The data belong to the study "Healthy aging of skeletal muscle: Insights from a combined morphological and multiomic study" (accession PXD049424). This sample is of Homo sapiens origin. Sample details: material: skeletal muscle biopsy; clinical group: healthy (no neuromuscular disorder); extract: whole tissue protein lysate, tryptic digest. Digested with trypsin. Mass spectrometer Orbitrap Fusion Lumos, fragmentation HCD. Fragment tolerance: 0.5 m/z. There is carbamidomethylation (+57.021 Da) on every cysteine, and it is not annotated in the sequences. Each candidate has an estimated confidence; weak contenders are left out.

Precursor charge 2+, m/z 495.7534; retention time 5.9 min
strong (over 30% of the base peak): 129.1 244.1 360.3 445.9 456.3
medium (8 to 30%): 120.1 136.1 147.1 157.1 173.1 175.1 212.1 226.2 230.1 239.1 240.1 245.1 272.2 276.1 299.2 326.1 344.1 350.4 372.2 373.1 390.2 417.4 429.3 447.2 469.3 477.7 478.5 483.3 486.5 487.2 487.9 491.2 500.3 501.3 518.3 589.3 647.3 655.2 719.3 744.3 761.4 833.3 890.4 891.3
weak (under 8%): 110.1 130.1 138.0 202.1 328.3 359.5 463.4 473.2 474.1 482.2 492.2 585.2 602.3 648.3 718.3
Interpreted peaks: 120.1 = immonium F, 129.1 = y(1)-H2O, 147.1 = y(1), 202.1 = a(2), 212.1 = b(2)-H2O, 226.2 = y(2)-H2O, 230.1 = b(2), 244.1 = y(2), 326.1 = b(3)-H2O, 344.1 = b(3), 372.2 = y(3), 473.2 = b(4)-H2O, 482.2 = y(4)-H2O, 483.3 = y(4)-NH3, 491.2 = b(4), 492.2 = b(4) iso1, 500.3 = y(4), 602.3 = b(5)-NH3, 647.3 = y(5), 648.3 = y(5) iso1, 719.3 = a(6), 761.4 = y(6)
Peptide: [Formyl]-SNNFQKPK
Match confidence: fairly confident
Mods: formylation on the N-terminus
Molecular formula: C43H67N13O14
Precursor mass error: -0.8 ppm
Residues the ladder does not order: S1-N2